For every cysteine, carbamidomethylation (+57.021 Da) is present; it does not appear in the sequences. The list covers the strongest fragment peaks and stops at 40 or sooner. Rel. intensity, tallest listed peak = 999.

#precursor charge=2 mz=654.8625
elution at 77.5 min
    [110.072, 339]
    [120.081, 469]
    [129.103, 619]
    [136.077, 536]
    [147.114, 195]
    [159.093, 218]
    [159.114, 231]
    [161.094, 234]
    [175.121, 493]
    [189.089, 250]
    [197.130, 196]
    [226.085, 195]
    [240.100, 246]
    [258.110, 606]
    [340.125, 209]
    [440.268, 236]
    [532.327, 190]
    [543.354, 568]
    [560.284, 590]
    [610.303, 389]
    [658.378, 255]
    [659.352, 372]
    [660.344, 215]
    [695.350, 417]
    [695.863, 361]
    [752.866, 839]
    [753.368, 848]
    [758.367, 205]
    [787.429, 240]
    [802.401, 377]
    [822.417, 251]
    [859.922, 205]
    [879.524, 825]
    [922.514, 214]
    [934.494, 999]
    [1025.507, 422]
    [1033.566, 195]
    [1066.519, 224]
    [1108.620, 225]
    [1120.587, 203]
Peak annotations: [(879.524, "y7"), (258.110, "b3"), (175.121, "y1"), (120.081, "immonium F"), (110.072, "immonium H"), (240.100, "b3-H2O"), (440.268, "y7(2+)"), (1108.620, "y10"), (532.327, "y4")]
Peptide call: AEGTAPLHIFPR, 90%
Mods: none
Elemental formula: C60H93N17O16
Theoretical neutral mass: 1307.6986 Da
Source protein: ATP-dependent DNA helicase Q4 (RECQL4, O94761)
Taxon: Homo sapiens
Order taken from the database: A1-E2, T4-A5, P6-H8, I9-P11

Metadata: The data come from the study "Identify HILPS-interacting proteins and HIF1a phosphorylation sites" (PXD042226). The sample was prepared from Homo sapiens. Sample details: material: RNA pull-down eluate; treatment: bait: biotinylated sense HILPS RNA. The protease here was trypsin. Instrument = Q Exactive; fragmentation = HCD.